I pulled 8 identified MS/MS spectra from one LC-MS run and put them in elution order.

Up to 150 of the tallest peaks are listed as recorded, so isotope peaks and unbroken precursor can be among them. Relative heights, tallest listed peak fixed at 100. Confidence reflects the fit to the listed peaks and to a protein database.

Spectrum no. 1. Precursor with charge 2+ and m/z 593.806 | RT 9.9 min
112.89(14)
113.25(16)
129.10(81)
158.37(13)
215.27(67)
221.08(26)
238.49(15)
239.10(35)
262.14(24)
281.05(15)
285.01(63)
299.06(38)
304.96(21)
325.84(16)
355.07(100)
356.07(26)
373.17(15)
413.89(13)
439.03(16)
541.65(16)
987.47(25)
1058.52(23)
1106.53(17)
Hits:
#1 KAGTTVTHEDK [90%]
Mods: none
Matched peaks: 262.14 -> y2, 987.47 -> y9, 1058.52 -> y10, 129.10 -> y1-H2O, 373.17 -> y3-H2O

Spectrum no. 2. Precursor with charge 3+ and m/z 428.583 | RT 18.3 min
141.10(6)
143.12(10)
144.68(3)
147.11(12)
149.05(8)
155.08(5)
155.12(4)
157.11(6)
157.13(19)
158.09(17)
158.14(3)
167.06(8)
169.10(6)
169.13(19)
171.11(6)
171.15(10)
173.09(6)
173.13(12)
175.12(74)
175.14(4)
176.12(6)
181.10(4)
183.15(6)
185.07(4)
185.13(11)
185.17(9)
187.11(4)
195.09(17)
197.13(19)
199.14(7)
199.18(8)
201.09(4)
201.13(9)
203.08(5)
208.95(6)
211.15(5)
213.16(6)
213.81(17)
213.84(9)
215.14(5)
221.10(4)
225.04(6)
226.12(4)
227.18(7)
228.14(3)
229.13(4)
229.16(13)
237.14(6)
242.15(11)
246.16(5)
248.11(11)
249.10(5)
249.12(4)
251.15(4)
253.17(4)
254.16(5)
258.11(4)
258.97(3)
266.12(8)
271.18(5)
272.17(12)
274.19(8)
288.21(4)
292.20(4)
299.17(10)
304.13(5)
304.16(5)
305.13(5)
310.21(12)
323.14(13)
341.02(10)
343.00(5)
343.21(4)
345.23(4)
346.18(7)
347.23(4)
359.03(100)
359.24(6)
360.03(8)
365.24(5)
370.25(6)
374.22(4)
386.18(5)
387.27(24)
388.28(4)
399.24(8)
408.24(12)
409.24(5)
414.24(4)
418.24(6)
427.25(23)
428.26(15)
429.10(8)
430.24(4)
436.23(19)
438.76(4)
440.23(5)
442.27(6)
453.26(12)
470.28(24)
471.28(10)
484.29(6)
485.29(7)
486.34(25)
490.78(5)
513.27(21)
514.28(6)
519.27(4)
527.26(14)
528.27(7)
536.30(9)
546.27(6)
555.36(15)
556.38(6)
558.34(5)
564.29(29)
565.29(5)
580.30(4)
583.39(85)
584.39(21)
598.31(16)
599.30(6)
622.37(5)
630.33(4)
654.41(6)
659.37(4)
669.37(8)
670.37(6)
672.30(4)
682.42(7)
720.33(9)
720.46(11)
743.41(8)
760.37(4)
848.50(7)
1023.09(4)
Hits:
#1 HGAGIQHPVIVR [99%]
Mods: none
Matched peaks: 175.12 -> y1, 274.19 -> y2, 387.27 -> y3, 486.34 -> y4, 583.39 -> y5, 292.20 -> y5^2, 720.46 -> y6, 848.50 -> y7, 195.09 -> b2, 266.12 -> b3, 323.14 -> b4, 436.23 -> b5, 564.29 -> b6, 157.11 -> y1-H2O, 158.09 -> y1-NH3, 370.25 -> y3-NH3, 248.11 -> b3-H2O, 305.13 -> b4-H2O, 546.27 -> b6-H2O, 440.23 -> b9-H2O^2, 408.24 -> a5, 536.30 -> a6, 299.17 -> internal GIQ, 310.21 -> internal PVI, 176.12 -> y1 iso1, 409.24 -> a5 iso1

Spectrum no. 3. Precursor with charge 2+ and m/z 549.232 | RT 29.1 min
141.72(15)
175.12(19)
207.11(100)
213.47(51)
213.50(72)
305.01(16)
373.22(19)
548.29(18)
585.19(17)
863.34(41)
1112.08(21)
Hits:
#1 SFDEMDTPR [90%]
Mods: none
Matched peaks: 175.12 -> y1, 373.22 -> y3, 863.34 -> y7, 207.11 -> a2

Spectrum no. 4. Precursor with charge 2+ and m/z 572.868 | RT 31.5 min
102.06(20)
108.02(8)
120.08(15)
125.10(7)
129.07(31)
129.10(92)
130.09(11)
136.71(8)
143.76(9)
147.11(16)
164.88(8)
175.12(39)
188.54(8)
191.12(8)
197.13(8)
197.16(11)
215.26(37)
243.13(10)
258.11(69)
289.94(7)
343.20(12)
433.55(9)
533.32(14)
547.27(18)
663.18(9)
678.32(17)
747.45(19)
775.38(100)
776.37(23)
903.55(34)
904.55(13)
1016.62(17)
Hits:
#1 KLGVTILTATK [99%]
Mods: none
Matched peaks: 147.11 -> y1, 533.32 -> y5, 747.45 -> y7, 903.55 -> y9, 1016.62 -> y10, 129.10 -> y1-H2O, 130.09 -> y1-NH3

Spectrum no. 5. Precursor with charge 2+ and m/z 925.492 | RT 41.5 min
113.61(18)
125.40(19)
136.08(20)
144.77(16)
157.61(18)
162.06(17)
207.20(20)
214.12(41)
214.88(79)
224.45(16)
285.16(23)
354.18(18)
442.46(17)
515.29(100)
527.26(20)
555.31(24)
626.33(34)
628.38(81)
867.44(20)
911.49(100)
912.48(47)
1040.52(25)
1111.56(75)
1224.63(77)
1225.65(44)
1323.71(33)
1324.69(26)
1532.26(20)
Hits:
#1 AAAAGGQVIAEPADIPSVGR [90%]
Mods: none
Matched peaks: 515.29 -> y5, 628.38 -> y6, 911.49 -> y9, 1040.52 -> y10, 1111.56 -> y11, 1224.63 -> y12, 1323.71 -> y13, 214.12 -> b3, 285.16 -> b4, 527.26 -> b7, 626.33 -> b8, 912.48 -> y9 iso1, 1225.65 -> y12 iso1

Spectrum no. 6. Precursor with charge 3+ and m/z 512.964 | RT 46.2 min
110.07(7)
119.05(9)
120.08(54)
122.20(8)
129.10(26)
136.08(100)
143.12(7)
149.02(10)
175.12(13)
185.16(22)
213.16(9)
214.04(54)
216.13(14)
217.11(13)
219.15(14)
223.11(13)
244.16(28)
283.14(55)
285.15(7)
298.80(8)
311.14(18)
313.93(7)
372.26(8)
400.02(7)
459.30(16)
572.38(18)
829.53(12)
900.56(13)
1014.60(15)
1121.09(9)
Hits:
#1 YFVINAGTVLSKPK [99%]
Mods: none
Matched peaks: 244.16 -> y2, 372.26 -> y3, 459.30 -> y4, 572.38 -> y5, 900.56 -> y9, 1014.60 -> y10, 311.14 -> b2, 129.10 -> y1-H2O, 283.14 -> a2, 213.16 -> internal VI, 216.13 -> internal SK, 120.08 -> imm(F), 136.08 -> imm(Y)

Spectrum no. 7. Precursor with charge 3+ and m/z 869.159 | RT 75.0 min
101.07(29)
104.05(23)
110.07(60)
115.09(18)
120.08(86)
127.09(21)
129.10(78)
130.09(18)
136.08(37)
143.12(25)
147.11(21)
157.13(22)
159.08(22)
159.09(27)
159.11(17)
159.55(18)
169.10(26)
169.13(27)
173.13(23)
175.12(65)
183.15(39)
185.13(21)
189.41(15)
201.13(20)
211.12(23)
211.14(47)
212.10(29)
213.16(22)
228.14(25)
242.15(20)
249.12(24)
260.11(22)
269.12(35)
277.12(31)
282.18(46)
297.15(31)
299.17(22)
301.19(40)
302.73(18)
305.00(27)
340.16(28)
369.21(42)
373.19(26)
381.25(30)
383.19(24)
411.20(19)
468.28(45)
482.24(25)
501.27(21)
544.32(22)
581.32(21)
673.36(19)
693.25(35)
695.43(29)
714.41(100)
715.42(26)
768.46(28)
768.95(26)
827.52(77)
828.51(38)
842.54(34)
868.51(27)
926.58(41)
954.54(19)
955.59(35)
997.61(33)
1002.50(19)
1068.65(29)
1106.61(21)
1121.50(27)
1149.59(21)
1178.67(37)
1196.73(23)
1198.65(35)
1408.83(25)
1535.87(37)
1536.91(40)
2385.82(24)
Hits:
#1 KVSPLAVQMIMPNGAAAVIGLQLGAR [90%]
Mods: none
Matched peaks: 175.12 -> y1, 544.32 -> y5, 714.41 -> y7, 827.52 -> y8, 926.58 -> y9, 997.61 -> y10, 1068.65 -> y11, 1196.73 -> y13, 954.54 -> b9, 1198.65 -> b11, 211.14 -> b2-NH3, 242.15 -> internal AAV, 269.12 -> internal PNG, 282.18 -> internal PLA, 299.17 -> internal AVQ, 340.16 -> internal PNGA, 369.21 -> internal SPLA, 373.19 -> internal QMI, 381.25 -> internal PLAV, 101.07 -> imm(Q), 104.05 -> imm(M), 715.42 -> y7 iso1

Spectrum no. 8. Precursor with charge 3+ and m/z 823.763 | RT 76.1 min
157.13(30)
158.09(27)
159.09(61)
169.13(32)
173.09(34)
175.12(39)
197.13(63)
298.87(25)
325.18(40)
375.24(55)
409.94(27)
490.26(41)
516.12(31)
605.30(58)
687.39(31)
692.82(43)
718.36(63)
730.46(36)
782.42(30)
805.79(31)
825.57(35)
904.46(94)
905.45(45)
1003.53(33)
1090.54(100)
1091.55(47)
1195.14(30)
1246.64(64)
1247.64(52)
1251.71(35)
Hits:
#1 TAQNPNLAALSAAGVSVWLDDLSR [90%]
Mods: none
Matched peaks: 175.12 -> y1, 375.24 -> y3, 490.26 -> y4, 605.30 -> y5, 718.36 -> y6, 904.46 -> y7, 1003.53 -> y8, 1090.54 -> y9, 1246.64 -> y11, 173.09 -> b2, 158.09 -> y1-NH3, 159.09 -> imm(W), 1091.55 -> y9 iso1, 1247.64 -> y11 iso1

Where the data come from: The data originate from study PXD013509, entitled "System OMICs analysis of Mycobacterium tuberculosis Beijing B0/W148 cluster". The material is from Mycobacterium tuberculosis. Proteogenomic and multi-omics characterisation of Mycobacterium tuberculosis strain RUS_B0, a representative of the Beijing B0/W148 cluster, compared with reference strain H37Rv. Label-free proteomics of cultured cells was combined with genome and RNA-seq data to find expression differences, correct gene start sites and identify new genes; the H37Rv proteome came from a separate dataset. Sample conditions: material: cells; medium: Middlebrook 7H9 with OADC; extract: whole-cell lysate, in-gel trypsin digest. Enzymatic digestion was performed using trypsin. Acquisition instrument: Q Exactive.